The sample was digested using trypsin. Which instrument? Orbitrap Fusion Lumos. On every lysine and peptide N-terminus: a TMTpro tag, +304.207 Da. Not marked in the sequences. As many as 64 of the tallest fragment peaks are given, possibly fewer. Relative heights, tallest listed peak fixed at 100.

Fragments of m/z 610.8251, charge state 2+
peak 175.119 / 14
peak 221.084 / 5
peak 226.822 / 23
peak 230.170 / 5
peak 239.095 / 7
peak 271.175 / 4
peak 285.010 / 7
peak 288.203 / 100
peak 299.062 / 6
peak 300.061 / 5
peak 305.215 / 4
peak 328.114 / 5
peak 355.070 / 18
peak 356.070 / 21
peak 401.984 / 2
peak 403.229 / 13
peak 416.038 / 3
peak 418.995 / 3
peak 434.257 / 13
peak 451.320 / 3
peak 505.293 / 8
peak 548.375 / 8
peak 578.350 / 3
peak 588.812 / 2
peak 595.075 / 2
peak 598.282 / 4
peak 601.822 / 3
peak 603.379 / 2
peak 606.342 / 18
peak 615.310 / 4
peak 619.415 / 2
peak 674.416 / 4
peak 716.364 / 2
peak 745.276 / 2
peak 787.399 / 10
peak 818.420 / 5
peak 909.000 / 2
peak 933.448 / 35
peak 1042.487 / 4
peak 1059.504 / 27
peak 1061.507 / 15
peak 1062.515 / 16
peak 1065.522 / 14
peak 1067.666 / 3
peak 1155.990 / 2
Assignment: EATPDDIR
Posterior probability: 99%
Mods: only the fixed ones | Precursor error: -1.0 ppm | Observed mass: 1219.636 Da | Stretches of unproven order: P4-D5
Assigned peaks:
y1: 175.119
y2-NH3: 271.175
y2: 288.203
tag ion: 305.215
internal-PDD: 328.114
y3: 403.229
b1: 434.257
b2: 505.293
a3: 578.350
y5-NH3: 598.282
precursor-H2O²⁺: 601.822
b3: 606.342
y5: 615.310
y6: 716.364
y7: 787.399
b5: 818.420
b6: 933.448